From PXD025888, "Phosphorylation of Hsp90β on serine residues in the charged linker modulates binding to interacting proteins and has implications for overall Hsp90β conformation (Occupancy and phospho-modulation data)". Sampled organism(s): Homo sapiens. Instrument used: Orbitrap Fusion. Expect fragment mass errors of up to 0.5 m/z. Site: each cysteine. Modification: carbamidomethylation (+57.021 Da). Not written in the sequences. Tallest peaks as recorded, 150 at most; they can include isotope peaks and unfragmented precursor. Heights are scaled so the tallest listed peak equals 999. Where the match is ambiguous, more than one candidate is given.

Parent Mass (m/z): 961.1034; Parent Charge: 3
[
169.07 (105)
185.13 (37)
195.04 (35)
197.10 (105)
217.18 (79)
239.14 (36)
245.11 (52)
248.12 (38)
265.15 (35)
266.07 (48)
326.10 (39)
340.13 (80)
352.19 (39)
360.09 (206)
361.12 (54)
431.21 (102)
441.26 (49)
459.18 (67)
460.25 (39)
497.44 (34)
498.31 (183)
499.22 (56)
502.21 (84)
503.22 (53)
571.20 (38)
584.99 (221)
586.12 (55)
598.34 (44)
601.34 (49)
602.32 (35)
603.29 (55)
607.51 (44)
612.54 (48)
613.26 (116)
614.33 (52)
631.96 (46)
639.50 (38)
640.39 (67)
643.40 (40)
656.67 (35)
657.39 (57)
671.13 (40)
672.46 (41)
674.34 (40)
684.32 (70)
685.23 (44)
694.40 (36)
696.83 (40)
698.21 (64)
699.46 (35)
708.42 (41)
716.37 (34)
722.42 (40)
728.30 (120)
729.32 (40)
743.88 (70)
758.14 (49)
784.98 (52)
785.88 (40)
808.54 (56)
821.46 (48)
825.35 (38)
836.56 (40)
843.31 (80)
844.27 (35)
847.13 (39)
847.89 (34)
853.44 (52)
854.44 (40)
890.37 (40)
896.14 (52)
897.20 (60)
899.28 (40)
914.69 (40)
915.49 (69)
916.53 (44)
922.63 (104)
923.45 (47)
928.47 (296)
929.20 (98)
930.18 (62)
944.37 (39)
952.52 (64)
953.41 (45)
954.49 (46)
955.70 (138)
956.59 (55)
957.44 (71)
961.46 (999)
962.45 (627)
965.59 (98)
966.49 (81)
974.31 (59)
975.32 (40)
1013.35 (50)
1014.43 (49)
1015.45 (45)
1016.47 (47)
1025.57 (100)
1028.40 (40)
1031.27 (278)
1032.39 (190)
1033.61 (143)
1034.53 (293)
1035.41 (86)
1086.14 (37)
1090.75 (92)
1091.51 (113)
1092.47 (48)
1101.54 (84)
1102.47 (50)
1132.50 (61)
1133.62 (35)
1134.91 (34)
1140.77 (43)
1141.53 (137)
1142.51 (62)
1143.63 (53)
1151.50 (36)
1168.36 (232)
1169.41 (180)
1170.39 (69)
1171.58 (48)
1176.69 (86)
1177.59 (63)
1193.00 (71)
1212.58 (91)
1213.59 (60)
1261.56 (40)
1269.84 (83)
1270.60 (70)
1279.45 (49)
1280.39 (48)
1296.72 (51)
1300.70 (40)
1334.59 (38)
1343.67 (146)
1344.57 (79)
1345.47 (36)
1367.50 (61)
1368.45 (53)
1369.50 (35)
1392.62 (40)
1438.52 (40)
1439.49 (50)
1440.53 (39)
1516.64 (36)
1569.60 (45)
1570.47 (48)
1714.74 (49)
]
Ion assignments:
y3 +GQK(+8) 340.13
y4 +T 441.26
y5 +G 498.31
y6 +D 613.26
y7 +D 728.30
y8 +D 843.31
y9 +M 974.31
y10 +G 1031.27
y11 +H 1168.36
y11++ 584.99
y13 +AQ 1367.50
y14 +A 1438.52
y15 +M 1569.60
y19++ 965.59
y21++ +LH 1090.75
y23++ +AT 1176.69
y27+++ 928.47
b2 +VP 197.10
b4 +FD 459.18
b6 +AA 601.34
b9 +TLH 952.52
b14++ 722.42
b19++ 954.49
b22++ +MDD 1134.91
y2-H2O 265.15
y8-H2O 825.35
y10-H2O 1013.35
y12-NH3 1279.45
a2 169.07
a4 431.21
a5 502.21
y5 iso1 499.22
y6 iso1 614.33
y7 iso1 729.32
y8 iso1 844.27
b9 iso1 953.41
y9 iso1 975.32
y10 iso1 1032.39
y11 iso1 1169.41
y12-NH3 iso1 1280.39
y13 iso1 1368.45
y15 iso1 1570.47
Hits:
1. VPFDAATLHTSTAMAAQHGMDDDGTGQK(+8) - 99%
Explained intensity: 33%
Bonds covered: 19 of 27
Neutral mass: 2880.288 Da